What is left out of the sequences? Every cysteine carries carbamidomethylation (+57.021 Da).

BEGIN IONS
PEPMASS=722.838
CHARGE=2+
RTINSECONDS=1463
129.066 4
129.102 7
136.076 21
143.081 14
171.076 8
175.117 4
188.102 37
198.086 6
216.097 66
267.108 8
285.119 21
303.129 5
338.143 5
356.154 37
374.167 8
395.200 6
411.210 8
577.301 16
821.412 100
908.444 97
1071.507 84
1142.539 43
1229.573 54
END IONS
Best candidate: NTSAYSPSLEYGR
Estimated confidence: 99%
Modified residues: none; Molecular formula: C62H93N17O23; Theoretical neutral mass: 1443.6630 Da; Share of listed intensity explained: 90%; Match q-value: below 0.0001; Protein match: PUM-HD domain-containing protein (NEZAVI_LOCUS11930, A0A9P0HIR3); Location: 189-201; Species: Nezara viridula
Interpreted peaks:
136.076 → Imm-Y
175.117 → y1
188.102 → a2
198.086 → b2-H2O
216.097 → b2
285.119 → b3-H2O
303.129 → b3
356.154 → b4-H2O
374.167 → b4
395.200 → y3
411.210 → y7 2+
821.412 → y7
908.444 → y8
1071.507 → y9
1142.539 → y10
1229.573 → y11

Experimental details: Sample origin: Nezara viridula. Conditions of this sample: material: salivary glands; sex and stage: mature female; extract: soluble protein extract, trypsin digest. enzyme=trypsin. The instrument used was Q Exactive Plus.